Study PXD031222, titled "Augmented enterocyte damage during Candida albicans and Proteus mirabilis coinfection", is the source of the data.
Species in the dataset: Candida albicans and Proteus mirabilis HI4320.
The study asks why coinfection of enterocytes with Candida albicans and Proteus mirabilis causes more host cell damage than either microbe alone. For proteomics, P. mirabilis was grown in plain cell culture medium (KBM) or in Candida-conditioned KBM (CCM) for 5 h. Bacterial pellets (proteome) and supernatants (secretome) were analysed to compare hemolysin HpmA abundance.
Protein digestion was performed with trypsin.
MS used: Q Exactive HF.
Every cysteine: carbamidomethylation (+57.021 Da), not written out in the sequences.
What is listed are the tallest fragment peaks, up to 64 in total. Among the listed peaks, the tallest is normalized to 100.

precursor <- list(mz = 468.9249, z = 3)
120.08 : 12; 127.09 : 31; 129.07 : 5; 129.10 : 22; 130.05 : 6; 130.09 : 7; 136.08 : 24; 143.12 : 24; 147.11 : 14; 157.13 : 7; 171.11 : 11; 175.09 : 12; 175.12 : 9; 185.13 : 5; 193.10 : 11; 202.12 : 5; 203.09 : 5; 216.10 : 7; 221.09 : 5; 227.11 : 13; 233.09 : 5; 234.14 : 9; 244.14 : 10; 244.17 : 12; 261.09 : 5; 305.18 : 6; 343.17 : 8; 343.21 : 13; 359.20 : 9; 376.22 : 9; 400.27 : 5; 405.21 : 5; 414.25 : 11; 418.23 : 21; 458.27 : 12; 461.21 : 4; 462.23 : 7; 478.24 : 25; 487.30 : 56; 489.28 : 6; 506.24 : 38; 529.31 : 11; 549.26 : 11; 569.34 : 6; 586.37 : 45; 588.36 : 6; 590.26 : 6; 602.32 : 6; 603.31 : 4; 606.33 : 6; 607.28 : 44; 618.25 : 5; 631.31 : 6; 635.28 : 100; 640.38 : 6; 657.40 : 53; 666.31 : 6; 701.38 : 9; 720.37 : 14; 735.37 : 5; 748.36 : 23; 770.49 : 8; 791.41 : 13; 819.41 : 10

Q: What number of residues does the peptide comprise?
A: 12 residues long.

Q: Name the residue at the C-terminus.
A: The residue is lysine (K).

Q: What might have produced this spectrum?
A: REGYELAVSRPK, 0.99

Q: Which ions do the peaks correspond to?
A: y1 at 147.11 | y2 at 244.17 | y3 at 400.27 | y4 at 487.30 | y5 at 586.37 | y6 at 657.40 | y7 at 770.49 | b3 at 343.17 | b4 at 506.24 | b5 at 635.28 | b6 at 748.36 | b7 at 819.41 | y1-H2O at 129.10 | y1-NH3 at 130.09 | y5-NH3 at 569.34 | y6-NH3 at 640.38 | a4 at 478.24 | a5 at 607.28 | a6 at 720.37 | a7 at 791.41 | int AV-CO at 143.12 | int LA-CO at 157.13 | int AV at 171.11 | int LA at 185.13 | int GY-CO at 193.10 | int GY at 221.09 | int SR at 244.14 | int VSR at 343.21 | int AVSR at 414.25 | imm(Y) at 136.08

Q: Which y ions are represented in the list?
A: y1, y2, y3, y4, y5, y6 and y7.

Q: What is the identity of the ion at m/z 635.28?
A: Ion: b5. m/z: 635.28. Corresponds to the first 5 residues (REGYE), charge 1+.